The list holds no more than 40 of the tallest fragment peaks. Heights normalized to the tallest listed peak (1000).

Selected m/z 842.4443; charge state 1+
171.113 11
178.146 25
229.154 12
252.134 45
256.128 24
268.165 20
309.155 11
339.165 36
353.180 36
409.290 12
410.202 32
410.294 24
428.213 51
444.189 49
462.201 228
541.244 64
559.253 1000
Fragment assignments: 462.201 (y5) | 559.253 (y6 +P) | 171.113 (b2 +AV) | 444.189 (y5-18) | 541.244 (y6-18) | 252.134 (int PPG) | 256.128 (int PGT) | 353.180 (int PPGT) | 410.202 (int PPGTG)
Call: AVIPPGTGM
Match probability: 90%
Modified residues: none
Elemental formula: C37H63N9O11S
Intensity explained: 89%
Bonds covered: 3 of 8
Measured neutral mass: 841.437 Da
Order not shown by the fragments: A1-V2, P5-M9

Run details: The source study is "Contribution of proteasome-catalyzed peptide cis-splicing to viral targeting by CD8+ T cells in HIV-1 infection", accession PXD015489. Derived from Homo sapiens. Experimental condition: strain: CD4.221 HLA-C*03:03 transfectant; material: B cell line cells; treatment: HIV-1 NL4-3 infection; extract: HLA class I-bound peptides (W6/32 immunoprecipitation). The workflow contained no protease digestion step. Data acquired on Orbitrap Fusion Lumos.